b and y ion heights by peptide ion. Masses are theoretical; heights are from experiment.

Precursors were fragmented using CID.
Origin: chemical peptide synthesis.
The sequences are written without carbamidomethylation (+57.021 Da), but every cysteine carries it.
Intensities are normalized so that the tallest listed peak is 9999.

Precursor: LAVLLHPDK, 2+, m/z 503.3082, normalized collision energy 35
147.113	200 y1
185.128	2600 b2
248.629	800 y4²⁺
262.140	400 y2
284.197	2800 b3
305.171	100 y5²⁺
359.193	3899 y3
361.713	900 y6²⁺
372.742	200 b7²⁺
397.281	2800 b4
411.248	9999 y7²⁺
430.255	200 b8²⁺
446.766	2500 y8²⁺
496.251	3701 y4
510.365	700 b5
609.336	5600 y5
647.424	3501 b6
722.420	6601 y6
744.477	300 b7
821.488	6000 y7
859.504	1100 b8
892.525	700 y8

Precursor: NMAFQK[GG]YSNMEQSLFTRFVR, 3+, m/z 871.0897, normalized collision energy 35
246.091	308 b2
317.128	2000 b3
339.706	154 y5²⁺
413.240	308 y6²⁺
421.256	154 y3
464.196	616 b4
513.298	462 y8²⁺
577.357	1385 y4
592.255	462 b5
641.849	769 y10²⁺
678.405	154 y5
707.369	769 y11²⁺
729.811	154 b11²⁺
764.390	2308 y12²⁺
793.840	308 b12²⁺
807.906	5999 y13²⁺
825.473	308 y6
837.356	923 b13²⁺
889.438	9999 y14²⁺
938.557	154 y7
997.456	769 b7
1010.507	7077 y15²⁺
1017.956	308 b16²⁺
1074.536	6461 y16²⁺
1084.488	308 b8
1096.007	923 b17²⁺
1148.071	7539 y17²⁺
1153.648	462 y9
1249.109	308 y19²⁺

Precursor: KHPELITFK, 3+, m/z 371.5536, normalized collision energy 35
147.113	600 y1
198.118	700 y3²⁺
246.632	600 b4²⁺
254.660	1999 y4²⁺
266.161	1100 b2
294.181	900 y2
303.174	1100 b5²⁺
311.202	1100 y5²⁺
359.716	6298 b6²⁺
363.214	1200 b3
395.229	6098 y3
410.240	300 b7²⁺
424.250	9999 y7²⁺
483.774	600 b8²⁺
492.257	1999 b4
492.779	400 y8²⁺
508.313	2600 y4
605.341	300 b5
621.397	1000 y5

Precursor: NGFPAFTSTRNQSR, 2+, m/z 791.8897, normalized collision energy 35
262.151	380 y2
319.140	3291 b3
390.210	633 y3
416.193	633 b4
424.720	253 y7²⁺
475.244	506 y8²⁺
487.230	886 b5
504.252	2658 y4
540.267	380 b10²⁺
548.778	1139 y9²⁺
584.297	253 y10²⁺
632.823	9999 y11²⁺
634.298	886 b6
660.354	633 y5
661.318	253 b12²⁺
704.834	506 b13²⁺
706.357	3545 y12²⁺
734.868	2912 y13²⁺
735.346	1518 b7
761.401	5444 y6
848.433	1012 y7
923.426	127 b9
949.481	633 y8
1079.527	5698 b10
1096.549	1139 y9
1167.587	506 y10
1193.570	759 b11
1264.639	1772 y11
1321.628	759 b12
1408.660	2531 b13

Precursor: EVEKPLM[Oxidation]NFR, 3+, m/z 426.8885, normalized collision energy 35
175.119	500 y1
292.158	300 b5²⁺
322.187	100 y2
358.161	100 b3
397.205	2900 y6²⁺
436.230	1899 y3
461.252	9999 y7²⁺
486.256	100 b4
525.774	5400 y8²⁺
583.309	500 b5

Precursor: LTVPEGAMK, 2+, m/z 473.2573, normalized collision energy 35
147.113	244 y1
215.139	1708 b2
314.207	488 b3
366.191	2195 y7²⁺
406.212	488 y4
416.715	1708 y8²⁺
632.307	9999 y6
731.376	4877 y7
799.402	488 b8
832.423	732 y8

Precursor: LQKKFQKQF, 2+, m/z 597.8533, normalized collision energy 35
242.150	3000 b2
275.653	3100 y4²⁺
294.145	900 y2
349.187	200 y5²⁺
370.245	200 b3
387.237	500 b6²⁺
413.235	500 y6²⁺
422.240	2199 y3
451.285	1300 b7²⁺
477.282	2300 y7²⁺
498.340	1899 b4
515.314	9999 b8²⁺
541.311	1200 y8²⁺
550.298	1000 y4
645.408	700 b5
697.367	1500 y5
773.467	1000 b6
825.462	3000 y6
901.562	3401 b7
953.557	3000 y7